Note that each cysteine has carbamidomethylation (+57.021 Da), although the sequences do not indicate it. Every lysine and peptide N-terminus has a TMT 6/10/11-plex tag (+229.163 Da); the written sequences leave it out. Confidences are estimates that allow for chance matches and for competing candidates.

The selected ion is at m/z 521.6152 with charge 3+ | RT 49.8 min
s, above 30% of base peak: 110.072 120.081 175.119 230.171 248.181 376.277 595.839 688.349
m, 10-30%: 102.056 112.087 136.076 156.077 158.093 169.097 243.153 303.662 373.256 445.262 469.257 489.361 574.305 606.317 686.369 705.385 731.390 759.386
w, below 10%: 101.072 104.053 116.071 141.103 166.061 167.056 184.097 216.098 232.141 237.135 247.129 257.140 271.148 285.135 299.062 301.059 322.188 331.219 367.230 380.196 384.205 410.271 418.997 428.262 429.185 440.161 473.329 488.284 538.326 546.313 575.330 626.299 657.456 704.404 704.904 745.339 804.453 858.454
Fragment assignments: 102.06 is E immonium, 110.07 is H immonium, 112.09 is R-NH3 immonium, 120.08 is F immonium, 158.09 is y1-NH3, 175.12 is y1, 230.17 is intact tag, 237.14 is int. VH, 257.14 is int. HF-CO, 285.14 is int. HF, 303.66 is y4^2+, 322.19 is y2, 331.22 is b1, 384.21 is int. VHF, 445.26 is b2, 469.26 is y3, 546.31 is a3, 574.31 is b3, 606.32 is y4, 688.35 is b4, 705.39 is y5, 731.39 is a5, 759.39 is b5, 804.45 is y6, 858.45 is b6
Possible identities:
- TNENAVVHFFR (confidence 0.99)
Mods: only the fixed ones
Calculated mass: 1561.8204 Da
Mass error: +2.1 ppm
Taxon: Oreochromis niloticus

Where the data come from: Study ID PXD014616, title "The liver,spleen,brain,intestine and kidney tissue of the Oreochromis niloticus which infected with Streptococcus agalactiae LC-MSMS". Sample organism: Oreochromis niloticus niloticus. The sample: fraction: 5. The protease used was trypsin. MS instrument: Q Exactive | fragmentation: HCD.